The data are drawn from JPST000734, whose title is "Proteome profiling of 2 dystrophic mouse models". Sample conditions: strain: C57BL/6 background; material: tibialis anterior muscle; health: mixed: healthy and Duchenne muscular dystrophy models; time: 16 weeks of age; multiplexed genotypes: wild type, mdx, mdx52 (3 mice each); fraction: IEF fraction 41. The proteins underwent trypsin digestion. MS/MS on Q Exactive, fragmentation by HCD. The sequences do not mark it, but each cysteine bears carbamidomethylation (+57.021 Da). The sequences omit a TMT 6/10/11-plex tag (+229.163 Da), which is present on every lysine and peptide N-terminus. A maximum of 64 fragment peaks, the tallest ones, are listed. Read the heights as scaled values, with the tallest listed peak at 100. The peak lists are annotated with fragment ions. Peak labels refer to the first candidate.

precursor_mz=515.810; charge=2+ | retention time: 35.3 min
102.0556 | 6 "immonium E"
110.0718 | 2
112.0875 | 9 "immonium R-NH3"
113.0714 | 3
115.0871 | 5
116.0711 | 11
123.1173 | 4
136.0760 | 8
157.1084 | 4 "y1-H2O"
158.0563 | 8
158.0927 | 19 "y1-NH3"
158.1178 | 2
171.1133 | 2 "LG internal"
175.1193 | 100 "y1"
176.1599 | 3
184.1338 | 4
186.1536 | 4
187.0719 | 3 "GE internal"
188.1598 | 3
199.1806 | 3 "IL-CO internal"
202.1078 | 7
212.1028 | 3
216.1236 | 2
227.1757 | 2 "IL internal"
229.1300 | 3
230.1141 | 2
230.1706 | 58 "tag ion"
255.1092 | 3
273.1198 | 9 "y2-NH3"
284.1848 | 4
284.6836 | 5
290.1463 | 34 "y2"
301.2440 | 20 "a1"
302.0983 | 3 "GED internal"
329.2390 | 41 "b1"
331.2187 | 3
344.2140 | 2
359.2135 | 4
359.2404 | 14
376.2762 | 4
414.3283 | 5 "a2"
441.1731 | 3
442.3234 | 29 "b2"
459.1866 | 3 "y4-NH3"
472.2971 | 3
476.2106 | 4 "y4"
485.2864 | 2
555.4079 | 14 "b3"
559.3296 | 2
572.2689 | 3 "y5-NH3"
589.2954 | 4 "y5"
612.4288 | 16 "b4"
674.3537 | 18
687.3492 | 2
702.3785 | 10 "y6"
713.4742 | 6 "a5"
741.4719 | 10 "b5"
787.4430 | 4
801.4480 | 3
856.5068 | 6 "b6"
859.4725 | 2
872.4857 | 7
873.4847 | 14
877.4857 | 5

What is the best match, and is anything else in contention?
VILGEDR, probability 98%

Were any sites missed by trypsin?
None present.

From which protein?
Transcription elongation factor SPT5 (Supt5h, O55201), residues 1037 to 1043.